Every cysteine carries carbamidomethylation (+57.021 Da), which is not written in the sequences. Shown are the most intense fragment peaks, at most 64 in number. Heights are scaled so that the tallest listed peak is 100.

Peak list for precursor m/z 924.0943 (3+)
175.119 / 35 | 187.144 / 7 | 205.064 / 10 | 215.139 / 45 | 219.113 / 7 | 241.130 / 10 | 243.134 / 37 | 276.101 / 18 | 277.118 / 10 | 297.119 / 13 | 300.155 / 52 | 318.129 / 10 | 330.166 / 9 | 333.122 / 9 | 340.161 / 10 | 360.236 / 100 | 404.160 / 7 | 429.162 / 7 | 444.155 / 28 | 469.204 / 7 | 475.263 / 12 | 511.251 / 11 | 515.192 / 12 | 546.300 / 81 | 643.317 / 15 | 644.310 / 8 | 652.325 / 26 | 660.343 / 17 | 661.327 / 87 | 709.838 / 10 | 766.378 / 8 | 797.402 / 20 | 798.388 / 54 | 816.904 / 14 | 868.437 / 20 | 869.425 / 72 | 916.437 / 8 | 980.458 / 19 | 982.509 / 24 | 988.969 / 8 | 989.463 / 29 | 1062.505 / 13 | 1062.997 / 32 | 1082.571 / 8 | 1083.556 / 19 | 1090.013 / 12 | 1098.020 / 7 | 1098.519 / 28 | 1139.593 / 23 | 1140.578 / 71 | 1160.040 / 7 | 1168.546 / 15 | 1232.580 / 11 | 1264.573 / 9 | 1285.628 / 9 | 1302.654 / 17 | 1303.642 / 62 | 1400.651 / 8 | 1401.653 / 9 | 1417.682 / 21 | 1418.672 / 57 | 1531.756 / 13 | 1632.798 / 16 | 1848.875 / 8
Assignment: IEGAGM(ox)AFESETIDYGTIAHN(deam)ADGKR [95%]
Mods: oxidation on M6 and deamidation on N21 | Backbone bonds with an ion: 20 of 25 | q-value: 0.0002 | Species: Flavobacterium johnsoniae | Measured neutral mass: 2769.261 Da | Residues the ladder does not order: I1-E2, A4-M6, S10-E11, G24-K25
Explained peaks:
175.119,y(1) +R
360.236,y(3) +GK
475.263,y(4) +D
546.300,y(5) +A
661.327,y(6) +N(deam)
798.388,y(7) +H
869.425,y(8) +A
982.509,y(9) +I
1083.556,y(10) +T
1140.578,y(11) +G
1303.642,y(12) +Y
652.325,y(12)++
1418.672,y(13) +D
709.838,y(13)++
1531.756,y(14) +I
766.378,y(14)++
1632.798,y(15) +T
816.904,y(15)++
1848.875,y(17) +SE
989.463,y(18)++ +E
1062.997,y(19)++ +F
1098.519,y(20)++ +A
1264.573,y(24)++
243.134,b(2) +IE
300.155,b(3) +G
643.317,y(6)-H2O
1285.628,y(12)-H2O
1400.651,y(13)-H2O
1401.653,y(13)-NH3
980.458,y(18)-H2O++
1232.580,y(24)-CH4SO++
511.251,b(6)-CH4SO
215.139,a(2)
205.064,GM(ox) internal
219.113,AF internal
276.101,AGM(ox) internal
277.118,FE internal
318.129,SET internal
330.166,TID internal
333.122,GAGM(ox) internal

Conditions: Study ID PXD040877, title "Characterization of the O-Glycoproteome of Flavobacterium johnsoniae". The sample derives from Flavobacterium johnsoniae UW101. Experimental condition: strain: UW101; extract: SDS-PAGE gel bands, trypsin digest. Protease: trypsin. Data were collected on Orbitrap Fusion Lumos.